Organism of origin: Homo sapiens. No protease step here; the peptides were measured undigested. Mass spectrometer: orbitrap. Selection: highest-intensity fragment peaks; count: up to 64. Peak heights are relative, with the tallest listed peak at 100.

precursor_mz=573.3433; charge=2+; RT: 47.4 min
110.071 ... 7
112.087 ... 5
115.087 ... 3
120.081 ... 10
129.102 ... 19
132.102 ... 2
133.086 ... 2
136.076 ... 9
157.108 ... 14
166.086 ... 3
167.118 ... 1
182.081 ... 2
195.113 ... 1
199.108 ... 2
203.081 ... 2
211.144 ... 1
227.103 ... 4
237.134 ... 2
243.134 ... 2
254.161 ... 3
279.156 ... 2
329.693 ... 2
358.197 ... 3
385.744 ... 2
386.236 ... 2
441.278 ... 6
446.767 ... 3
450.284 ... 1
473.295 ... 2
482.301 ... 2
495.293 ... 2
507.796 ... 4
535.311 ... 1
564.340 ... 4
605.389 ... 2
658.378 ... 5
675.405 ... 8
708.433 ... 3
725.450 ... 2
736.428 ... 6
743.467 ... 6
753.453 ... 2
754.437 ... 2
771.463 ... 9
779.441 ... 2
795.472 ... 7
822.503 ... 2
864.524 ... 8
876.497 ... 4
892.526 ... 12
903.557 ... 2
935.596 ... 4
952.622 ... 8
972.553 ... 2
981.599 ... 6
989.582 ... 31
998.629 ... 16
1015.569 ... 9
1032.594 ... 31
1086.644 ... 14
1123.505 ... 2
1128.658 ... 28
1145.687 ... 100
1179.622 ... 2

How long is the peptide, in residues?
10 residues.

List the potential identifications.
RPPPARLPEL
Chance of being right: 99%
Not ruled out: none

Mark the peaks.
132.102 y1
358.197 y3
795.472 y7
892.526 y8
446.767 y8²⁺
989.582 y9
495.293 y9²⁺
254.161 b2
675.405 b6
507.796 b9²⁺
243.134 y2-H2O
972.553 y9-NH3
237.134 b2-NH3
658.378 b6-NH3
329.693 b6-NH3²⁺
771.463 b7-NH3
385.744 b7-H2O²⁺
386.236 b7-NH3²⁺
564.340 precursor-H2O²⁺
1145.687 precursor
112.087 imm R-NH3

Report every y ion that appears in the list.
y1, y3, y7, y8 and y9.

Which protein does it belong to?
Sushi, nidogen and EGF-like domain-containing protein 1 (SNED1, Q8TER0), residues 1219 to 1228.